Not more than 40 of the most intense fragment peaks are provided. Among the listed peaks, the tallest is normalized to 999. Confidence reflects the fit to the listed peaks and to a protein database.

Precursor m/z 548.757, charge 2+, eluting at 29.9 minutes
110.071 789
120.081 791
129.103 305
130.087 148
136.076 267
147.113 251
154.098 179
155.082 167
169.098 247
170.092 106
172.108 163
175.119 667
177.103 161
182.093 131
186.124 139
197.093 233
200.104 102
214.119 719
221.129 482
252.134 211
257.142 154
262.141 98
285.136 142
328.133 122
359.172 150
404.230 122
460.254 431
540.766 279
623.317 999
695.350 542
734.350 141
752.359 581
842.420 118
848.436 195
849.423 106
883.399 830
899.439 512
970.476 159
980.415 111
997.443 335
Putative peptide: VNMEYGLDR 99%
Backbone bonds with an ion: 6 of 8
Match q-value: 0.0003
Ions assigned:
175.12 y1
460.25 y4
623.32 y5
752.36 y6
883.40 y7
997.44 y8
214.12 b2
734.35 y6-H2O
980.42 y8-NH3
197.09 b2-NH3
328.13 b3-NH3
186.12 a2
136.08 immonium Y

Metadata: Digested with trypsin. Fragmentation: HCD.